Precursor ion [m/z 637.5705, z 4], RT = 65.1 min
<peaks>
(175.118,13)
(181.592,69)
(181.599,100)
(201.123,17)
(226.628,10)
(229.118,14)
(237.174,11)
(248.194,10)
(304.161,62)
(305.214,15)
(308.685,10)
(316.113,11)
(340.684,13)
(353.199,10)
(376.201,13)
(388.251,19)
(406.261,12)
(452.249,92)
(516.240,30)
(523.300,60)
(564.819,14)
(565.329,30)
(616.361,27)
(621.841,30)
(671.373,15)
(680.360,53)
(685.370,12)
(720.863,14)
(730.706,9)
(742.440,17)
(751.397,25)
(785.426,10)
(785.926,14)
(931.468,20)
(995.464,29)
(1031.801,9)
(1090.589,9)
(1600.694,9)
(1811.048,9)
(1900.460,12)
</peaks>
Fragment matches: 175.118 is y1+ +R; 304.161 is y2+ +E; 516.240 is y4+ +PD; 523.300 is y6++ +PK[+304.2071]; 452.249 is b1+ +[+304.2071]-M[+15.9949]; 565.329 is b2+ +L; 680.360 is b3+ +D; 751.397 is b4+ +A; 995.464 is b6+ +ED; 564.819 is y7-H3PO4++; 621.841 is y8-H3PO4++; 671.373 is y9-H3PO4++; 785.426 is y11-H3PO4++; 616.361 is b3-CH4SO+; 931.468 is b6-CH4SO+; 201.123 is int LD-CO; 229.118 is int LD; 316.113 is int DAE; 742.440 is int PK[+304.2071]PD; 305.214 is intact tag; 785.926 is y11-H3PO4++ M+1
Best candidate: [+304.2071]-M[+15.9949]LDAEDIVNT[+79.9663]PK[+304.2071]PDER
Assignment confidence: 0.99
Calculated monoisotopic mass: 2546.2585 Da | Matched intensity: 62% | Backbone bonds with an ion: 9 of 15 | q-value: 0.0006 | From protein: Alpha-actinin-2 (Actn2, Q9JI91) | Organism: Mus musculus

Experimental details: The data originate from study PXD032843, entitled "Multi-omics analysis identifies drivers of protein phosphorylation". Biological source: Mus musculus. Conditions of this sample: strain: Collaborative Cross strains (mixed in multiplex); material: heart; treatment: fasted 6 hours; extract: Fe-NTA phosphopeptide enrichment; multiplexed samples: male and female mice of 58 Collaborative Cross strains plus pooled reference. Proteins were digested with trypsin. Precursors were fragmented using HCD.